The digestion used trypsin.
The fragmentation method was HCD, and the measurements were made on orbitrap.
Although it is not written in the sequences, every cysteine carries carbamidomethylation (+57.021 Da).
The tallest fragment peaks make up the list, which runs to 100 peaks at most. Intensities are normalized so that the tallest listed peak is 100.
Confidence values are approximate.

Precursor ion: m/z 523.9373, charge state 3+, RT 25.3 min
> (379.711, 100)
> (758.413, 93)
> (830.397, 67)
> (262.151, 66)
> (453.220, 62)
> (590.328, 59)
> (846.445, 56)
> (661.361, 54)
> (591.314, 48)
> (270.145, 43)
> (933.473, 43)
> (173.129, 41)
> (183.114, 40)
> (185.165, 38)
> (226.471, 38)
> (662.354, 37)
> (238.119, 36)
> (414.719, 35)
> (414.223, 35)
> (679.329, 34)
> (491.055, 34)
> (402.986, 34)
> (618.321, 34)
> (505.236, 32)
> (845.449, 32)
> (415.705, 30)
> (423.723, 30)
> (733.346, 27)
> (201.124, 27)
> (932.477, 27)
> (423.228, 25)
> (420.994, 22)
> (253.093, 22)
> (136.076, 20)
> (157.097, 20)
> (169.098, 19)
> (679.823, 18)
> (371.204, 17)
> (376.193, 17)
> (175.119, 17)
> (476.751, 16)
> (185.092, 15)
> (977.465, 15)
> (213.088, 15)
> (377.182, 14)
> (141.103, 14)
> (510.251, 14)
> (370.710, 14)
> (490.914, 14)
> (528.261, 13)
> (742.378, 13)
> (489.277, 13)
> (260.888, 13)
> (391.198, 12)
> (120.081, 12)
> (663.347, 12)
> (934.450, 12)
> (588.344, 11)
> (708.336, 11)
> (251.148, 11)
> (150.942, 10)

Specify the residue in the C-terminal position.
R, arginine.

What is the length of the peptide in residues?
13 residues long.

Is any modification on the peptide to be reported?
The answer is no.

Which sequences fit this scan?
VLHDKFPDLNESR
Certainty: 99%

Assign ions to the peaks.
120.081: F immonium | 175.119: y1 | 185.165: a2 | 262.151: y2 | 370.710: b6++ | 391.198: y3 | 415.705: y7++ | 453.220: y11+++ | 476.751: b8++ | 490.914: y12+++ | 505.236: y4 | 528.261: int(HDKF) | 618.321: y5 | 679.329: y11++ | 733.346: y6 | 830.397: y7 | 977.465: y8
Another precursor seems to contribute: LSSPATLNSR (2+, m/z 523.28): 201.124: b2 | 376.193: y3 | 489.277: y4 | 590.328: y5 | 661.361: y6 | 758.413: y7 | 845.449: y8 | 932.477: y9